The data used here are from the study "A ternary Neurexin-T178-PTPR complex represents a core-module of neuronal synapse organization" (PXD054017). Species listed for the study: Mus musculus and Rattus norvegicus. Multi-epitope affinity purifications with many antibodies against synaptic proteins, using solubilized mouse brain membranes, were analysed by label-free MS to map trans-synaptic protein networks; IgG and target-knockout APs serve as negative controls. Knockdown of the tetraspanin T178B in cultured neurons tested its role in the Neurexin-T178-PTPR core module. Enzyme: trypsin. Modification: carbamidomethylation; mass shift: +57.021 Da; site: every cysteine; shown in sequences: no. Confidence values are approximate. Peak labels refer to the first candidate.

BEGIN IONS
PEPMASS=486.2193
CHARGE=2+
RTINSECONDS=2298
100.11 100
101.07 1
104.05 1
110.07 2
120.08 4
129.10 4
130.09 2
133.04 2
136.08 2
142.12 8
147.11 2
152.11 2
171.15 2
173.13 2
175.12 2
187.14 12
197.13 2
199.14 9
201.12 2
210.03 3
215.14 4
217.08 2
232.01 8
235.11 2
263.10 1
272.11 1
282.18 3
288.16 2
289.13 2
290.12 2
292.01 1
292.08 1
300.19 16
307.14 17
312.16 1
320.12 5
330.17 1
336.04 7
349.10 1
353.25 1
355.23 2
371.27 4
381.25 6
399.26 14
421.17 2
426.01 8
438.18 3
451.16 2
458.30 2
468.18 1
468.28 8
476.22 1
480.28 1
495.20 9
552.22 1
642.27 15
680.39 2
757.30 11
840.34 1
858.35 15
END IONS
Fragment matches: 104.05 M immonium; 120.08 F immonium; 129.10 y1-H2O; 130.09 y1-NH3; 133.04 C(cam) immonium; 147.11 y1; 187.14 a2; 197.13 b2-H2O; 215.14 b2; 289.13 y2-H2O; 290.12 y2-NH3; 307.14 y2; 312.16 b3-H2O; 320.12 internal DFG; 330.17 b3; 349.10 internal GMC; 421.17 internal TDFG; 438.18 y3; 451.16 internal DFGM; 495.20 y4; 642.27 y5; 757.30 y6; 840.34 y7-H2O; 858.35 y7
Candidate: ITDFGMCK [99%]
Molecular formula: C41H66N10O13S2; Monoisotopic mass: 970.4252 Da; Precursor error: -1.2 ppm; Share of listed intensity explained: 35%; Bonds covered: 7 of 7; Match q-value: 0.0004; From protein: Protein kinase C gamma type (Prkcg, P63318); Location: 496-503